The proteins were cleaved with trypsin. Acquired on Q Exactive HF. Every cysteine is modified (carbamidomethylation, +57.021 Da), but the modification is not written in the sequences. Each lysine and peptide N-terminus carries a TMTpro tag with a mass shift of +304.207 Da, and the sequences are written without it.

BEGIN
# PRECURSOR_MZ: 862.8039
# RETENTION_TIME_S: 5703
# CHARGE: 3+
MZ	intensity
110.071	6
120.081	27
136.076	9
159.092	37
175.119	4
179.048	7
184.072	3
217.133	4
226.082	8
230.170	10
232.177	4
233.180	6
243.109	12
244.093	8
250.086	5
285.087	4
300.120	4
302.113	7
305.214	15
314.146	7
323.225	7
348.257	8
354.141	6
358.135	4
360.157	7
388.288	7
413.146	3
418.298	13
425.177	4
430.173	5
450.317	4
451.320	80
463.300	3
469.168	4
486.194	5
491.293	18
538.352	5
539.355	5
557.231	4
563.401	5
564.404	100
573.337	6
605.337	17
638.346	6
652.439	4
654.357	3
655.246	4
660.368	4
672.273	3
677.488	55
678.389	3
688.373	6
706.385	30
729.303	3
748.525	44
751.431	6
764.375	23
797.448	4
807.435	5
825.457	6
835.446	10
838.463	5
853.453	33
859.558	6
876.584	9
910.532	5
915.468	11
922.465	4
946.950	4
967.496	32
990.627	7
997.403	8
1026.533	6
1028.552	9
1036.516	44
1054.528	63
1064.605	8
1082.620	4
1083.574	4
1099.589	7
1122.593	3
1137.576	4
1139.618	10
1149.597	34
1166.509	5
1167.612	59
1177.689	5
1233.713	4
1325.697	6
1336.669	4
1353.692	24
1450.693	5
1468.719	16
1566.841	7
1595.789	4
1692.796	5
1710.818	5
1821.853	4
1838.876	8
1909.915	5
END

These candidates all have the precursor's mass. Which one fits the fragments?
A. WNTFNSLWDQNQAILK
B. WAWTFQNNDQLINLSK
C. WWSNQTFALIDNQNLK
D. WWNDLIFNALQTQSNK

Answer: A
Matched b and y ions by option: 19 for A, 3 for B, 3 for C and 3 for D.

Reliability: high
Fragment assignments:
120.081,imm(F)
159.092,imm(W)
243.109,internal QN
244.093,internal DQ
302.113,internal WD
305.214,cleaved tag
314.146,internal NQA
358.135,internal DQN
430.173,internal WDQ
451.320,y1
463.300,a1
486.194,internal DQNQ
491.293,b1
564.404,y2
605.337,b2
677.488,y3
678.389,a3
688.373,b3-H2O
706.385,b3
748.525,y4
825.457,a4
835.446,b4-H2O
853.453,b4
859.558,y5-NH3
876.584,y5
967.496,b5
990.627,y6
1026.533,a6
1036.516,b6-H2O
1054.528,b6
1139.618,a7
1149.597,b7-H2O
1167.612,b7
1233.713,y8
1325.697,a8
1336.669,b8-NH3
1353.692,b8
1468.719,b9
1692.796,b11-H2O
1710.818,b11
1821.853,b12-NH3
1838.876,b12
1909.915,b13